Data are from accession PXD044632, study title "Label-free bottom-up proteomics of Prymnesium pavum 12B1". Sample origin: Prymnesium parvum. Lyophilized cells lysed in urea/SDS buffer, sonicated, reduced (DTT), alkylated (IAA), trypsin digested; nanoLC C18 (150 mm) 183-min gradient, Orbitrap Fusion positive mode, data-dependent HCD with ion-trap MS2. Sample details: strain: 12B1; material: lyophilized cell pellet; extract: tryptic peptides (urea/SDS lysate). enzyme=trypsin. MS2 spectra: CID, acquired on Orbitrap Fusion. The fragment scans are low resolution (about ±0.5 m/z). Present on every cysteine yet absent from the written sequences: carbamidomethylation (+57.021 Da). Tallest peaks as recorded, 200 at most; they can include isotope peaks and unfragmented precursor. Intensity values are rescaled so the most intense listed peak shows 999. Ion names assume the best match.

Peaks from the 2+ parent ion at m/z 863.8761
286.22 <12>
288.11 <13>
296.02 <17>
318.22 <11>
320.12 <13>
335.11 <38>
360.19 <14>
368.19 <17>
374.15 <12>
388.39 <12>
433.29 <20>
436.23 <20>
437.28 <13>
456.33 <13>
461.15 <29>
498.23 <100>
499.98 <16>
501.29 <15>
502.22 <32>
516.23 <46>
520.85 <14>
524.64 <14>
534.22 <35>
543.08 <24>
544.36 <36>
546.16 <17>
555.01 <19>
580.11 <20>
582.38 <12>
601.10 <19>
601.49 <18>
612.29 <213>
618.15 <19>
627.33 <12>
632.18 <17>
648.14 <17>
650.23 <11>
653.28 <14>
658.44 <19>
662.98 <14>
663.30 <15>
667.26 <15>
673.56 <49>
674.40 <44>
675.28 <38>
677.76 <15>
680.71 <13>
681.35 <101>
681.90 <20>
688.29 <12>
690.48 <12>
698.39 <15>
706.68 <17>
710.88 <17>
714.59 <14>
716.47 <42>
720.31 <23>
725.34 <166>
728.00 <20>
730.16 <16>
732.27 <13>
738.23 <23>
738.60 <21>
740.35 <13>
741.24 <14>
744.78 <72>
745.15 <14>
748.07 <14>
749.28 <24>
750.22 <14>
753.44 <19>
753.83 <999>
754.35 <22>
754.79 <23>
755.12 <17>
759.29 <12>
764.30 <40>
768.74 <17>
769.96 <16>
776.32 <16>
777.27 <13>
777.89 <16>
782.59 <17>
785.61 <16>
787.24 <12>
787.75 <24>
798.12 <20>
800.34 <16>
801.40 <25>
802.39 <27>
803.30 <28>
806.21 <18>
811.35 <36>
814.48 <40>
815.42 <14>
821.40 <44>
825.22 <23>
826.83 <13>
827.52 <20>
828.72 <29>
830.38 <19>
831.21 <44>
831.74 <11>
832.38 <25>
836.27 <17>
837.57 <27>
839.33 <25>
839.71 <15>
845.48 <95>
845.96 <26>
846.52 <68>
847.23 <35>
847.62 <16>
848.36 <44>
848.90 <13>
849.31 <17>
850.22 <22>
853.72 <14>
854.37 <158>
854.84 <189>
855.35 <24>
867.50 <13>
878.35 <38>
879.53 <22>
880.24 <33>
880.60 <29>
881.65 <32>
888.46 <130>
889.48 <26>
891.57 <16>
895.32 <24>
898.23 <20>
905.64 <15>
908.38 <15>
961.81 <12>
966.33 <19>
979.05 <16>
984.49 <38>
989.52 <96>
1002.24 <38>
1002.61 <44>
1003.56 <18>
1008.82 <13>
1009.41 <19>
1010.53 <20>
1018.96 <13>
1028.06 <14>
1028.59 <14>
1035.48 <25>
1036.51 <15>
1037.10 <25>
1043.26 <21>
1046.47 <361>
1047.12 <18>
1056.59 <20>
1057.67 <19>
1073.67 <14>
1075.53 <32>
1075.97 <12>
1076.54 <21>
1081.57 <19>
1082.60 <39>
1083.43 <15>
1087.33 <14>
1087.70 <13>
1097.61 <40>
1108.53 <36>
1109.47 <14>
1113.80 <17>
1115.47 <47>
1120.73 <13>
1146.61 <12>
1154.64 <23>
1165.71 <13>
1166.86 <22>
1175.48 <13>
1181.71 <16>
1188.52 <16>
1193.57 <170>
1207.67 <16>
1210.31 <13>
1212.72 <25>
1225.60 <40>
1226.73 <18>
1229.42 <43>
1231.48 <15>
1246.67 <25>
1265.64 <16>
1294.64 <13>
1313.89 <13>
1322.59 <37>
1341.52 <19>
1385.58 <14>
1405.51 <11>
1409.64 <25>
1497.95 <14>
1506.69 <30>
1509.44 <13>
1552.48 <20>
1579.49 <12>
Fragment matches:
  335.11 y2
  498.23 y3
  612.29 y4
  725.34 y5
  888.46 y6
  989.52 y7
  1046.47 y8
  1193.57 y9
  1322.59 y10
  1409.64 y11
  1506.69 y12
  753.83 y12++
  534.22 b5
  681.35 b6
  839.33 b8
  1115.47 b10
  516.23 b5-H2O
  720.31 b7-H2O
  821.40 b8-H2O
  984.49 b9-H2O
  1097.61 b10-H2O
  811.35 a8
  854.84 precursor-H2O++
  889.48 y6 isotope
Interpretation: GYPSEFGTYLNYCR (prob. 0.99)
Modifications: only the fixed ones | Chemical formula: C78H107N19O24S | Calculated monoisotopic mass: 1725.7457 Da | Mass error: -4.7 ppm | Bond coverage: 11 of 13 | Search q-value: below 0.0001 | Species: Prymnesium parvum | Order not fixed by the main ion series: G1-Y2, C13-R14